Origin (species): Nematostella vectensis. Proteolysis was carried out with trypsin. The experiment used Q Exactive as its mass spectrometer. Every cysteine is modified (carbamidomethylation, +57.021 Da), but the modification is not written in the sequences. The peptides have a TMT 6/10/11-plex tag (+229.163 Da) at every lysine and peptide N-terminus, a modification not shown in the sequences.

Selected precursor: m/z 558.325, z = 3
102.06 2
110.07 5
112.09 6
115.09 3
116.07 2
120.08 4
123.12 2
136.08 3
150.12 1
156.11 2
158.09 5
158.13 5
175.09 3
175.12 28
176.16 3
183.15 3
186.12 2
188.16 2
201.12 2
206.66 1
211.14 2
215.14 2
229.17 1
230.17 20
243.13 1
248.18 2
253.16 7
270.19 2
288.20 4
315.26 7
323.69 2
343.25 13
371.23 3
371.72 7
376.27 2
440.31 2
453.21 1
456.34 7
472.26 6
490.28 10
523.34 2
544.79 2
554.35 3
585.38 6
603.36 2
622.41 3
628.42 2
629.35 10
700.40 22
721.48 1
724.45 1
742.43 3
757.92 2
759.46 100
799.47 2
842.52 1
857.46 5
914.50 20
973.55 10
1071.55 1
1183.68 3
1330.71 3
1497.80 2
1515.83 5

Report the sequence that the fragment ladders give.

A precursor at m/z 558.325 with charge 3+ means a neutral mass of 1671.953 Da.

The y series goes from the C-terminus, and its starting value is water plus a proton (19.018):
y1 175.12: +156.10 = R
y2 288.20: +113.08 = L/I
y(n) 490.28: +202.08 = a gap that may be A + M, or T + T (this step gives no order)
y(n) 759.46: +269.18 = a gap that may be L/I + R (this step gives no order)
y(n) 973.55: +214.09 = a gap that may be D + V (this step gives no order)
y(n) 1330.71: +357.16 = an unresolved gap
Step from the last y ion to MH+: 342.25 = L/I with the terminal +229.16

For the b series, read from the N-terminus and start from a proton (1.007):
b1 343.25: +342.24 = L/I with the terminal +229.16
b2 456.34: +113.09 = L/I
b3 585.38: +129.04 = E
b4 700.40: +115.02 = D
b5 799.47: +99.07 = V
b6 914.50: +115.03 = D
b8 1183.68: +269.18 = a gap that may be L/I + R (this step gives no order)
From: last b ion; to: whole peptide (MH+ - H2O); difference: 471.27 = an unresolved gap

Together the steps give LLEDVD[gap 269.18][gap 202.08]LR, with each open stretch written as its mass. L = Leu or Ile.

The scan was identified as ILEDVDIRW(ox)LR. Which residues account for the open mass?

The gap of 269.18 is IR, calculated 269.185.
The gap of 202.08 is W(ox), calculated 202.074.
Total: 1671.951 Da calculated, 1671.953 Da from the precursor.

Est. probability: 90%
Assignments:
- immonium E, 102.06
- immonium R-NH3, 112.09
- y1-NH3, 158.09
- y1, 175.12
- LE-CO internal, 215.14
- intact tag, 230.17
- LE internal, 243.13
- y2-H2O, 270.19
- y2, 288.20
- a1, 315.26
- y4++, 323.69
- b1, 343.25
- y5-NH3++, 371.72
- b2, 456.34
- y3-H2O, 472.26
- y3, 490.28
- y8++, 544.79
- b3, 585.38
- y4-NH3, 629.35
- b4, 700.40
- y5-NH3, 742.43
- y5, 759.46
- b5, 799.47
- y6-NH3, 857.46
- b6, 914.50
- y7, 973.55
- y8-NH3, 1071.55
- b8, 1183.68
- y10, 1330.71